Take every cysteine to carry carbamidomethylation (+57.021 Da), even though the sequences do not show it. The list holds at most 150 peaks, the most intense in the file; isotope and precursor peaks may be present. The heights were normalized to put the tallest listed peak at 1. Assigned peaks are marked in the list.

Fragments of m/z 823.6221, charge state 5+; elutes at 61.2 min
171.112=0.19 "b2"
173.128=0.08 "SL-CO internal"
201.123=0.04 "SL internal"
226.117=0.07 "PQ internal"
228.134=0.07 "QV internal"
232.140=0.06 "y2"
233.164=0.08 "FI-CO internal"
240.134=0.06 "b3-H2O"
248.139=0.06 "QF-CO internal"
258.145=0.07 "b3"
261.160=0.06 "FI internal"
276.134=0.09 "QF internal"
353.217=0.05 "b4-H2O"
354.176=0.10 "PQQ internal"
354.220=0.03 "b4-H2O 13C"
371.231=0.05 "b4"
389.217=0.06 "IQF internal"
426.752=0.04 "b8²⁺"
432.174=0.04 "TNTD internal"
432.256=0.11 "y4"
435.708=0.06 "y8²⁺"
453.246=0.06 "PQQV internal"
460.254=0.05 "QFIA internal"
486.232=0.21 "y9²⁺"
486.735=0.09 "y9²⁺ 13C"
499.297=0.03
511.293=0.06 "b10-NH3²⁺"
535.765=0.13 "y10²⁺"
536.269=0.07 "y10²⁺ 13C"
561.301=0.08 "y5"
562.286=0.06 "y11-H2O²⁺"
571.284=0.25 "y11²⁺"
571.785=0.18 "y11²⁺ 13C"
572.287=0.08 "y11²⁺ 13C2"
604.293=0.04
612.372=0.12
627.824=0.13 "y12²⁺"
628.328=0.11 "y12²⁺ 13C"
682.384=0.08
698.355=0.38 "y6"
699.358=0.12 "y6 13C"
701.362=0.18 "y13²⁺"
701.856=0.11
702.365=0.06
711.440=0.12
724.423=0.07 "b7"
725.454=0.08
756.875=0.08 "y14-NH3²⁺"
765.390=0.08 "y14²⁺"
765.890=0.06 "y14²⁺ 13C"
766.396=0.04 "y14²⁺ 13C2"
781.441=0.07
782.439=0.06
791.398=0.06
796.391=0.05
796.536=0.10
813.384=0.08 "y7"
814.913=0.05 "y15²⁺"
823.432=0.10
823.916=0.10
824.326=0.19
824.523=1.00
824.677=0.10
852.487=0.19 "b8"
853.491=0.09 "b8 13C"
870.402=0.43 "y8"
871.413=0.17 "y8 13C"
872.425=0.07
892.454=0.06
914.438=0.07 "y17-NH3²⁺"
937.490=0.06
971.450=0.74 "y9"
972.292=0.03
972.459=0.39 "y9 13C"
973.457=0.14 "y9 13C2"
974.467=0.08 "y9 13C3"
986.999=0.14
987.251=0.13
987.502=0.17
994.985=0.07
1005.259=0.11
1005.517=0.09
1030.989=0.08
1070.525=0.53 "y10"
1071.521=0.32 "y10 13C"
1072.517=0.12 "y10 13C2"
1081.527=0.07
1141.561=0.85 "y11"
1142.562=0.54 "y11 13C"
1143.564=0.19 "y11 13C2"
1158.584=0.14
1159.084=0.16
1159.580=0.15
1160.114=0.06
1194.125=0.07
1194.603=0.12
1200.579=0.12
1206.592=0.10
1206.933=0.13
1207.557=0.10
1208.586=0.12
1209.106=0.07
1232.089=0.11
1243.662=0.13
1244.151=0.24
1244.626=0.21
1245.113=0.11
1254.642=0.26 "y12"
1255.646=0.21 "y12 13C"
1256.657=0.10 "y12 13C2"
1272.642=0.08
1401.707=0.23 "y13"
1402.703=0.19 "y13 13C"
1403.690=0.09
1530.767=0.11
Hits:
* VASLKPQQVSIQFQVHYTTNTDVQFIAVTGDHESLGR (confidence 99%)
Mods: none; Elemental formula: C182H285N51O58; Calculated mass: 4113.0920 Da; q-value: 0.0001; Protein match: Starch-binding domain-containing protein 1 (Stbd1, Q8C7E7); Order taken from the database: V1-A2, K5-Q7, V9-D22, S34-L35, G36-R37

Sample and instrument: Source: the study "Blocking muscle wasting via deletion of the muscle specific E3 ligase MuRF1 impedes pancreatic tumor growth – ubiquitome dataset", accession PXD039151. The sample originates from Mus musculus. The study asks whether the muscle-specific E3 ubiquitin ligase MuRF1 is required for muscle wasting caused by pancreatic cancer. Wild-type and MuRF1 knockout mice received orthotopic KPC pancreatic tumor cells or saline (sham), and tibialis anterior muscles were collected over tumor progression. This dataset covers the ubiquitinome, measured on pooled muscle samples per group. Sample details: material: tibialis anterior muscle (pooled); extract: diGly (K-ε-GG) ubiquitin remnant peptide enrichment. Protease: trypsin. Mass spectrometer: Orbitrap Fusion Lumos. Fragmentation method: HCD.